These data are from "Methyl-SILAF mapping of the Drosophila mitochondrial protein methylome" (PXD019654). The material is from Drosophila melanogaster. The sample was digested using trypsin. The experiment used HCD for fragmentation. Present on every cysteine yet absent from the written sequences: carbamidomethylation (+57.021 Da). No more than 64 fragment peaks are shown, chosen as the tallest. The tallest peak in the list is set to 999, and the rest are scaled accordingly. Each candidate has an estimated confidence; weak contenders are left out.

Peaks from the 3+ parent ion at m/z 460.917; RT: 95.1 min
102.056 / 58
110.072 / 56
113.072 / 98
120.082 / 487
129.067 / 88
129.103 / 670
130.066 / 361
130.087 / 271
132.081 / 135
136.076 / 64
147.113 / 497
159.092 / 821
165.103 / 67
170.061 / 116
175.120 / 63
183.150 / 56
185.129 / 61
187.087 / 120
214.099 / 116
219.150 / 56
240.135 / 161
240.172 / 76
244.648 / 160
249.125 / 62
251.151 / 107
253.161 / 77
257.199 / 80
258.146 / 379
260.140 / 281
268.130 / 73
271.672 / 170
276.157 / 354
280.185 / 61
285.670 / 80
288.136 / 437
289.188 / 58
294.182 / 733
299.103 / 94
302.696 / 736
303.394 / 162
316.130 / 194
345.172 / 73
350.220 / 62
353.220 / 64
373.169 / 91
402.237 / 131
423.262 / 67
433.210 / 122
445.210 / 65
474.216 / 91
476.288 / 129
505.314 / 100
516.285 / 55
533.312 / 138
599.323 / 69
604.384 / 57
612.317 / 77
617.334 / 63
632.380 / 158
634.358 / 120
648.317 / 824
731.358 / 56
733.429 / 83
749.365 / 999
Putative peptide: KKEFVTWWEK
Conf.: confident
Modified residues: none
Elemental formula: C68H97N15O16
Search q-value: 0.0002
Protein's organism: Drosophila melanogaster
Stretches of unproven order: E3-F4
Labelled peaks:
- 749.365: y5
- 648.317: y4
- 159.092: W immonium
- 129.103: b2^2
- 147.113: y1
- 120.082: F immonium
- 288.136: internal-TW
- 258.146: y2-H2O
- 276.157: y2
- 260.140: internal-TW-CO
- 130.087: y1-NH3
- 316.130: internal-WE
- 632.380: b5
- 533.312: b4
- 505.314: a4
- 373.169: internal-WW
- 474.216: internal-TWW
- 733.429: b6
- 257.199: b2
- 240.172: b2-NH3
- 345.172: internal-WW-CO
- 445.210: y3-NH3
- 102.056: E immonium
- 604.384: a5
- 731.358: y5-H2O
- 516.285: b4-NH3